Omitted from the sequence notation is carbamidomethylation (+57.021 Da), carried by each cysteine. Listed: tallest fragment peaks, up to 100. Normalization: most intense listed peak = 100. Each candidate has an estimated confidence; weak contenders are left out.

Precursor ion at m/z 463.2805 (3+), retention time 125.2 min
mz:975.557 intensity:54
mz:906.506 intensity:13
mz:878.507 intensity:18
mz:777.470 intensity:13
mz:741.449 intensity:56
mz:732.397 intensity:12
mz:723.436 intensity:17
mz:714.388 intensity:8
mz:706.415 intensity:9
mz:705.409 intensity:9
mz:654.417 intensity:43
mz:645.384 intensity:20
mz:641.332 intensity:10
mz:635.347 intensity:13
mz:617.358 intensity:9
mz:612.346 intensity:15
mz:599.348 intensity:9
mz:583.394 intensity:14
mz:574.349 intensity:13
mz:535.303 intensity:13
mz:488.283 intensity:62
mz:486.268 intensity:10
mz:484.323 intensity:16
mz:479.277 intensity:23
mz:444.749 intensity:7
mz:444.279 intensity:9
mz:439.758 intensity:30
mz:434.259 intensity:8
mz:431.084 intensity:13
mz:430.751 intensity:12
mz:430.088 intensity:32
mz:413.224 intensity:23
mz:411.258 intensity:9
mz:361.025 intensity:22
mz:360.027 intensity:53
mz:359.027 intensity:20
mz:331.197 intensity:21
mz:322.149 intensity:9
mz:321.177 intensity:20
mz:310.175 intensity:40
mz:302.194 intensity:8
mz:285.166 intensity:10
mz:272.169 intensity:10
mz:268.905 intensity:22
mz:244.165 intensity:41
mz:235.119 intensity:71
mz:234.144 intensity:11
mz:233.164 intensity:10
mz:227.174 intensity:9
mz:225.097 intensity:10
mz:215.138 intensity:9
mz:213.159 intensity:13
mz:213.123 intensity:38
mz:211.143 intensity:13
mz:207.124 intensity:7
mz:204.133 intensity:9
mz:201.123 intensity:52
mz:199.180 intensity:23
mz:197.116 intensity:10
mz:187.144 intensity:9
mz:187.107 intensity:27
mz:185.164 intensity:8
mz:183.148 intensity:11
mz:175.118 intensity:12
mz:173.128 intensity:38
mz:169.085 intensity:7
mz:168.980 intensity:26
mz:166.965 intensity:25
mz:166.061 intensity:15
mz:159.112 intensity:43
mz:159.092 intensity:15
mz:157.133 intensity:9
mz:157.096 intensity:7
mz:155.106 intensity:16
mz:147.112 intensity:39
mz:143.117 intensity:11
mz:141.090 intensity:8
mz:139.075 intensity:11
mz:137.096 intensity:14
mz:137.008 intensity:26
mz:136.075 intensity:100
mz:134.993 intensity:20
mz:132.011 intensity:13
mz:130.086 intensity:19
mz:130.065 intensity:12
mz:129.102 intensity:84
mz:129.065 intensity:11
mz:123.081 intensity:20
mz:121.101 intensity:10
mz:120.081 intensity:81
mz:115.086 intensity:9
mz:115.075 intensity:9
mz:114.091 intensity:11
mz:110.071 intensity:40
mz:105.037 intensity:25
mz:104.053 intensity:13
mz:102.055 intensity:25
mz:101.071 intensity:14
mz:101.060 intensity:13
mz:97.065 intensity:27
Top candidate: VSLLPHSPLLSPK
Confidence: 0.99
Elemental formula: C65H110N16O17
Share of listed intensity explained: 31%
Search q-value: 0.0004
Source protein: NAC alpha domain containing (NACAD, A0A1D5RG26)
Residues the ladder does not order: V1-S2, P8-L9
Ions assigned:
110.071 imm(H)
129.102 y1-H2O+
130.086 y1-NH3+
147.112 y1+
157.096 y3-H2O++
159.112 a2+
187.107 b2+
244.165 y2+
322.149 int(PHS)
331.197 y3+
411.258 int(SLLP)
430.751 y8-H2O++
439.758 y8++
444.279 y4+
479.277 y9-H2O++
488.283 y9++
654.417 y6+
723.436 y7-H2O+
741.449 y7+
878.507 y8+
975.557 y9+

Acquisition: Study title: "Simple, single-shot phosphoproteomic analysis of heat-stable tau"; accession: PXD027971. The study covers Macaca mulatta and Rattus norvegicus. Sample details: material: dorsolateral prefrontal cortex; time: 19.5 years of age; age group: aged, low tau phosphorylation; extract: heat-stable fraction, total lysate (unenriched). Proteins were proteolysed with trypsin. Spectra from Q Exactive.